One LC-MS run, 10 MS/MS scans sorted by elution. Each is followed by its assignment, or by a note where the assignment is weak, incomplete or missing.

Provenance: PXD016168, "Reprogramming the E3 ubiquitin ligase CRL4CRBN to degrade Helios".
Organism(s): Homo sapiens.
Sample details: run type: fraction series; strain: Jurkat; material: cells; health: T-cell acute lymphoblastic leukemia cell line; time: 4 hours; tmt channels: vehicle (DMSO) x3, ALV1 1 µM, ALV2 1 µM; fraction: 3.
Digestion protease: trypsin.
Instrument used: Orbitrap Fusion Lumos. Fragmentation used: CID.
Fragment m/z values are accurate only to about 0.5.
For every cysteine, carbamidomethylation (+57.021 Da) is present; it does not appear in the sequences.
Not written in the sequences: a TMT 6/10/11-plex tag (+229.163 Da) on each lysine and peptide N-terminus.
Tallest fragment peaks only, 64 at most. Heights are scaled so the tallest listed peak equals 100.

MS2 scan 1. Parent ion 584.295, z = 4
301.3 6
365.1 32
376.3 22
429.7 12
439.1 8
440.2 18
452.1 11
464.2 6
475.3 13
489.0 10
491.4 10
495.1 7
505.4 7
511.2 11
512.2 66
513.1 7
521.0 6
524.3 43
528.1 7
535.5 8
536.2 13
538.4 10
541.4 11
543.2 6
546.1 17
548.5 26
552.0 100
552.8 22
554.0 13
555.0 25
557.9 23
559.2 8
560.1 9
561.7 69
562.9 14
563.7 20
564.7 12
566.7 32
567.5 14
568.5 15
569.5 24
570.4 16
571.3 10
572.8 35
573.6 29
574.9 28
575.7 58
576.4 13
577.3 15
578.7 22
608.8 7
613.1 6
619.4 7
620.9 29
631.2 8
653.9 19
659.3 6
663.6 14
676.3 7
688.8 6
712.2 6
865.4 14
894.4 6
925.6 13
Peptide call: no peptide assigned

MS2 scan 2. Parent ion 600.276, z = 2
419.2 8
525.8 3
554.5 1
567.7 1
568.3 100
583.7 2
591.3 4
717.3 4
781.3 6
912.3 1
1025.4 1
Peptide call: ECM[Oxidation]DMLR, 0.90
Matched peaks:
- 419.2: y3
- 781.3: b4
- 912.3: b5
- 1025.4: b6
- 591.3: precursor-H2O 2+

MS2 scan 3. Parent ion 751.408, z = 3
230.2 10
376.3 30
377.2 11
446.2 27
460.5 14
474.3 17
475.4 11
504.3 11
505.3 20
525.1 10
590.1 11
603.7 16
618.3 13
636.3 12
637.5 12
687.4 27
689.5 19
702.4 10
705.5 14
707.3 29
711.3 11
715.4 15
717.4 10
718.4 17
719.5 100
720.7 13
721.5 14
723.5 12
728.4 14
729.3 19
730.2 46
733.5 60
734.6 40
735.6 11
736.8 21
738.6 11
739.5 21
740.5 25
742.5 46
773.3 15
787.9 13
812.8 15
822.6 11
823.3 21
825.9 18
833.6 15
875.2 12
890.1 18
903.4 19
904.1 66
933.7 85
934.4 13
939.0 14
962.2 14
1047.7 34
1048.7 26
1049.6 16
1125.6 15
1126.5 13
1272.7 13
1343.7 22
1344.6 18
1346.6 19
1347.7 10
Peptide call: no reliable match

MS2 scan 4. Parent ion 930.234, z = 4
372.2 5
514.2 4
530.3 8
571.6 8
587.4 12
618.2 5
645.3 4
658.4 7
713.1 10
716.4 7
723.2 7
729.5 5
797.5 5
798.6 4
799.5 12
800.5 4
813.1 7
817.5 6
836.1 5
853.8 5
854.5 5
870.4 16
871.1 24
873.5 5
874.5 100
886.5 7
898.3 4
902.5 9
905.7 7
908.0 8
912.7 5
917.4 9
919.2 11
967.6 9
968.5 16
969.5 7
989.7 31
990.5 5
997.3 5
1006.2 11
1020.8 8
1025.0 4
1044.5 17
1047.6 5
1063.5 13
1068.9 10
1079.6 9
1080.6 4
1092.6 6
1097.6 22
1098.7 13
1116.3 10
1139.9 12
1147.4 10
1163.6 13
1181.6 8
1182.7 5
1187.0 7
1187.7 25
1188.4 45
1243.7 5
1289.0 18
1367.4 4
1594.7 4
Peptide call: unassigned

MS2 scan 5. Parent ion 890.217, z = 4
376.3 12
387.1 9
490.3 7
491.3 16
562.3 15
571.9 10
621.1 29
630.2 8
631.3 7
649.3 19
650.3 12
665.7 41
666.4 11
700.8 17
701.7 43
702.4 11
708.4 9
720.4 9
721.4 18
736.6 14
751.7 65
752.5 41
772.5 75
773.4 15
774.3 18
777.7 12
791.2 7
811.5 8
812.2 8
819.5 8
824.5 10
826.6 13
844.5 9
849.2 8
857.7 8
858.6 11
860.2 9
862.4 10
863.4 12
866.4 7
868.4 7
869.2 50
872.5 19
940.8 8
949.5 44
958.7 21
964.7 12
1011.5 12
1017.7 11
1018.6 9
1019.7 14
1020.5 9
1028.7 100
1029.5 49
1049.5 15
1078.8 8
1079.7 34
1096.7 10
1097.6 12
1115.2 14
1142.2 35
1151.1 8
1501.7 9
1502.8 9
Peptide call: unknown

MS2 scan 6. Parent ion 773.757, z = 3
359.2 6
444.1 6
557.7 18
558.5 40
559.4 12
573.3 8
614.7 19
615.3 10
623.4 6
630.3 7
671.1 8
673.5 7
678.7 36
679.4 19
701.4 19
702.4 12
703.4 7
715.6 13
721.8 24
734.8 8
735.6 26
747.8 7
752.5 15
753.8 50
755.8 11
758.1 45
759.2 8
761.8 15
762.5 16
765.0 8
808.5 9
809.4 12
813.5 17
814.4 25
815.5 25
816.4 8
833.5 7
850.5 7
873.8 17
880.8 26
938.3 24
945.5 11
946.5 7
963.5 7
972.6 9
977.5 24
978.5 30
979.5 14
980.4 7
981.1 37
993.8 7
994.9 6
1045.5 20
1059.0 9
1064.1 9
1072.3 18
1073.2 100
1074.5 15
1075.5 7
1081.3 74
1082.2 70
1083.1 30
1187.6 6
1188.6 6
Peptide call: not identified

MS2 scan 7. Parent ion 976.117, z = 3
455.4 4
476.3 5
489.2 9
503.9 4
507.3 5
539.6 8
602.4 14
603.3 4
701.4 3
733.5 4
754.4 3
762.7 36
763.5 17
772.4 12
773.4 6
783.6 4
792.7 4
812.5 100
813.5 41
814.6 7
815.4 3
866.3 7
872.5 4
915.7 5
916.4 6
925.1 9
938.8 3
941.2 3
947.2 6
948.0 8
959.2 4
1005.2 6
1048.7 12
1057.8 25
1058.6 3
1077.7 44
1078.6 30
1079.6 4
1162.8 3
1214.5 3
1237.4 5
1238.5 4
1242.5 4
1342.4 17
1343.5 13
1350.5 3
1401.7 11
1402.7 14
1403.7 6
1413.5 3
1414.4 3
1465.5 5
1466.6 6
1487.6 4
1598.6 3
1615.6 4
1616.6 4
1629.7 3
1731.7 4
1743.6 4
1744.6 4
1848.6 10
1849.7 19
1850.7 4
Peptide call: no peptide assigned

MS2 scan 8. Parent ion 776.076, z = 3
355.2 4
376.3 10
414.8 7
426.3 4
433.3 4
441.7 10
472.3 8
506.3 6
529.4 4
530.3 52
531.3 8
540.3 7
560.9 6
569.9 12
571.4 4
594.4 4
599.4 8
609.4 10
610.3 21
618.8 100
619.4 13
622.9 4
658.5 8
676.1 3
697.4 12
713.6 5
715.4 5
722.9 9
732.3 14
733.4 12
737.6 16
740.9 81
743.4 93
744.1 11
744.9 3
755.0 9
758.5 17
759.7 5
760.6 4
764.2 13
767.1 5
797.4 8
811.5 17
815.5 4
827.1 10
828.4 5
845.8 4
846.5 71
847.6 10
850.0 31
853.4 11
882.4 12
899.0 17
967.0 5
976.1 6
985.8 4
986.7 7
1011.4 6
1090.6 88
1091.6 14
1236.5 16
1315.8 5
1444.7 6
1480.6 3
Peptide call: unassigned

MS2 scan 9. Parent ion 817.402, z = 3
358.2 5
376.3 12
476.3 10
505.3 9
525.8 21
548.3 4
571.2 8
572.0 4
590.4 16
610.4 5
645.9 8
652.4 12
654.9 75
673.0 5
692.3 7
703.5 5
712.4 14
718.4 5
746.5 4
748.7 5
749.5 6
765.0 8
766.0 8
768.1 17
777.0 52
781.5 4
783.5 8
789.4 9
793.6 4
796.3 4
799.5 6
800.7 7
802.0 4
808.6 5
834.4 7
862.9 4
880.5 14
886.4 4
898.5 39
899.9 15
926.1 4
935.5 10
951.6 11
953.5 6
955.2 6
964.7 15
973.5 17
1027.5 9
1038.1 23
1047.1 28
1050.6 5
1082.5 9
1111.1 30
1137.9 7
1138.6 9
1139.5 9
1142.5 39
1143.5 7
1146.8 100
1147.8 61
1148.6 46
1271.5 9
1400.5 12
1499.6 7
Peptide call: no confident match

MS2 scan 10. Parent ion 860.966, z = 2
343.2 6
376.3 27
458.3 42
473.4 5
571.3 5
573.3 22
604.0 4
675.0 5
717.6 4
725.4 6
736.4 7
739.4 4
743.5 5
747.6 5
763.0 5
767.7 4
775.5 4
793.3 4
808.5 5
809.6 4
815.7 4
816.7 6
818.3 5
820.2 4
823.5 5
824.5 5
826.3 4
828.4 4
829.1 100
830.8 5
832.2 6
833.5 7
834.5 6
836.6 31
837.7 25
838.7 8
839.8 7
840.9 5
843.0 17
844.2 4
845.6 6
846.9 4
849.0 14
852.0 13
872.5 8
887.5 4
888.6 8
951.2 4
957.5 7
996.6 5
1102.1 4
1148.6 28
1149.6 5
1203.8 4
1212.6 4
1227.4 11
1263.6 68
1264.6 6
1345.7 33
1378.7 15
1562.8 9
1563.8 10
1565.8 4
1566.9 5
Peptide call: no reliable match